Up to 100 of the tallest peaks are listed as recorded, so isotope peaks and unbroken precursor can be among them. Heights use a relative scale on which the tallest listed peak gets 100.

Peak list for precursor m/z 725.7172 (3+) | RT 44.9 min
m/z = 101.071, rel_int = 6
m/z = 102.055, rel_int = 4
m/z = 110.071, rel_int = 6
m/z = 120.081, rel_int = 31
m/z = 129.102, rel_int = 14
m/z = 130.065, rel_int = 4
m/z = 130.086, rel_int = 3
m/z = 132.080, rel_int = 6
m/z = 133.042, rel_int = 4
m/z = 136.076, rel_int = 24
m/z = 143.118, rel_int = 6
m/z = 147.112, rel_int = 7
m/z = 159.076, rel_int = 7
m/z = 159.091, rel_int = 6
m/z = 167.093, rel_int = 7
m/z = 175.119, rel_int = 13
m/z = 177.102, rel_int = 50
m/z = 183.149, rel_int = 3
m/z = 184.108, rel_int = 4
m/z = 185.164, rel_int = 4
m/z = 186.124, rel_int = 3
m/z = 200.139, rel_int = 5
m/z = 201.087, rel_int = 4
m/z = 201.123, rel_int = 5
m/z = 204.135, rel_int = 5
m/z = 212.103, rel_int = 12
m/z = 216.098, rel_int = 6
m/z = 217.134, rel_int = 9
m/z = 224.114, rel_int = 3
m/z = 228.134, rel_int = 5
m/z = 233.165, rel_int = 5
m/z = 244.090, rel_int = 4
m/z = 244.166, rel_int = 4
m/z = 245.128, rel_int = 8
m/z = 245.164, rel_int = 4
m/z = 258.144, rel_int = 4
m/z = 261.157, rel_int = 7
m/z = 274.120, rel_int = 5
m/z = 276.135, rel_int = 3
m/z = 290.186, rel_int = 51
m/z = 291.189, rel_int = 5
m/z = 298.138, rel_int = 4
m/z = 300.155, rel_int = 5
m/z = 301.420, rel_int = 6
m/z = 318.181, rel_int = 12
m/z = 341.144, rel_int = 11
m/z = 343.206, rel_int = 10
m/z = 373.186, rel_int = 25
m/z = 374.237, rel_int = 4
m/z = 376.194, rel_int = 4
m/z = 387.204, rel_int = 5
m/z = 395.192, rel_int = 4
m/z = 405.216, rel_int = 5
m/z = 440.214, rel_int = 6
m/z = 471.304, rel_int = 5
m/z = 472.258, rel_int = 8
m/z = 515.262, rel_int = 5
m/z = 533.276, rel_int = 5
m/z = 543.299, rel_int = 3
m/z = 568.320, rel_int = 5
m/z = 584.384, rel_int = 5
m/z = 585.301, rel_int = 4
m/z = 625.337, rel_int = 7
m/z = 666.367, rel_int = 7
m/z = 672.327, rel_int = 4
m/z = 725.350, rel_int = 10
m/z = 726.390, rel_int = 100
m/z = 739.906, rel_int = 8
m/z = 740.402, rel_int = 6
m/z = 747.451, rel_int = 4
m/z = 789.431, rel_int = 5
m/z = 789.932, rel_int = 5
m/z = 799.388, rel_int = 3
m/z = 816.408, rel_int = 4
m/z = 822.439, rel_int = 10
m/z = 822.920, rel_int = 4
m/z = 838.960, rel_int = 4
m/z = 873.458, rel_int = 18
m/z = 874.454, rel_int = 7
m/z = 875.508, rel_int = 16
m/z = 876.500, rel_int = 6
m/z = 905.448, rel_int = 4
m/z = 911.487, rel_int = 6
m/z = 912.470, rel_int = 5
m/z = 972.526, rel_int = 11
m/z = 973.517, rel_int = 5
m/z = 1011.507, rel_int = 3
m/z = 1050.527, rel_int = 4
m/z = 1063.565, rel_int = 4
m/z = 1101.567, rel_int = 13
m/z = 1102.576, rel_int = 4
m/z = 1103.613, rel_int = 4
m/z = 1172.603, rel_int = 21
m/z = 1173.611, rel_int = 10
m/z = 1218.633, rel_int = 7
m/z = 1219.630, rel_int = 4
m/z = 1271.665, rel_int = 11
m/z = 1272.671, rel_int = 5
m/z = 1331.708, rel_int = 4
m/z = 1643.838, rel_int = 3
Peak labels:
mz,ion
175.119,y1
343.206,y3
471.304,y4
584.384,y5
747.451,y6
875.508,y8
1103.613,y10
1218.633,y11
1331.708,y12
666.367,y12++
739.906,y13++
789.431,y14++
838.960,y15++
159.076,b2
543.299,y10-H2O++
228.134,a3
341.144,int. PNE
440.214,int. PNEV
102.055,imm E
120.081,imm F
136.076,imm Y
740.402,y13++ 13C
789.932,y14++ 13C
1219.630,y11 13C
Proposed peptide: ASPNEVVFLDDIGAYLKPAR (99%)
PTMs: none | Formula: C99H155N25O30 | Precursor error: -3.4 ppm | Intensity explained: 23% | Bond coverage: 13 of 19 | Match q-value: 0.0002 | Source protein: Bifunctional epoxide hydrolase 2 (EPHX2, F7C407) | Protein positions: 175-194 | Order not fixed by the main ion series: A1-S2, P3-E5, D11-I12, G13-A14, P18-A19

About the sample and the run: The biological material was derived from Equus caballus. The sample: material: embryo (conceptus). enzyme=trypsin. The fragmentation method was HCD, and the measurements were made on Q Exactive HF.